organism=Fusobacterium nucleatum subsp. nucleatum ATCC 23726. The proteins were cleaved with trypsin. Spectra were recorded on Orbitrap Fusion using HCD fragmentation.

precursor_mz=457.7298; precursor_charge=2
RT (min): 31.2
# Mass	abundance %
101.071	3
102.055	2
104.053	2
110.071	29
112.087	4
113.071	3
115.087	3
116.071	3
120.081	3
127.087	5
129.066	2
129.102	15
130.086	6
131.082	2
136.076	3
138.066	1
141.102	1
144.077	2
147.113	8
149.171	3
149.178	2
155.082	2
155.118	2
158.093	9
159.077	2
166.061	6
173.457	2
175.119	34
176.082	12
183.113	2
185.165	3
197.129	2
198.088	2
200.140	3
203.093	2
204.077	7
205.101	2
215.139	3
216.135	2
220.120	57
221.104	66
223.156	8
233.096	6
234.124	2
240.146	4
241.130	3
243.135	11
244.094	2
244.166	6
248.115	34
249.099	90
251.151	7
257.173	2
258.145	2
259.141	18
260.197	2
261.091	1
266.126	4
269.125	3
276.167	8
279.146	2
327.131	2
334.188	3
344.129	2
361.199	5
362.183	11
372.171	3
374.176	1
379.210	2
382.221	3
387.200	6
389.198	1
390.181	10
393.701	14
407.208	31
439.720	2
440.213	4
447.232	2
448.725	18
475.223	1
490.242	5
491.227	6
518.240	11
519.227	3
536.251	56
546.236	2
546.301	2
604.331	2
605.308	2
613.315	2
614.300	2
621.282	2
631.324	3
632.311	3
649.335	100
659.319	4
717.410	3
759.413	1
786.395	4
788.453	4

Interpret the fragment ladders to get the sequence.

A precursor at m/z 457.7298 with charge 2+ means a neutral mass of 913.445 Da.

y series from the C-terminal end, starting value H2O + H+ (19.018):
y1 175.119: +156.101 = R
y2 276.167: +101.048 = T
y3 407.208: +131.041 = M
y4 536.251: +129.043 = E
y5 649.335: +113.084 = L/I
y6 786.395: +137.060 = H
From: last y ion; to: whole peptide (MH+); difference: 128.06 = Q

b series, N-terminal residue first, counted from a proton (1.007):
b2 266.126: +265.119 = a gap that fits H + Q (order open)
b3 379.210: +113.084 = L/I

The matching sequence is QHLEMTR, which has a calculated mass of 913.444 Da. These steps cannot tell L from I.

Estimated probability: 0.99
Identified fragments: 175.12 = y1 | 276.17 = y2 | 407.21 = y3 | 536.25 = y4 | 649.34 = y5 | 786.40 = y6 | 393.70 = y6++ | 266.13 = b2 | 379.21 = b3 | 158.09 = y1-NH3 | 259.14 = y2-NH3 | 389.20 = y3-H2O | 390.18 = y3-NH3 | 518.24 = y4-H2O | 519.23 = y4-NH3 | 631.32 = y5-H2O | 632.31 = y5-NH3 | 248.12 = b2-H2O | 249.10 = b2-NH3 | 361.20 = b3-H2O | 362.18 = b3-NH3 | 490.24 = b4-H2O | 491.23 = b4-NH3 | 621.28 = b5-H2O | 101.07 = a1 | 448.73 = precursor-H2O++ | 205.10 = internal-MT-CO | 215.14 = internal-LE-CO | 223.16 = internal-HL-CO | 233.10 = internal-MT | 243.14 = internal-LE | 251.15 = internal-HL | 261.09 = internal-EM | 374.18 = internal-LEM | 475.22 = internal-LEMT | 102.06 = immonium E | 104.05 = immonium M | 110.07 = immonium H | 112.09 = immonium R-NH3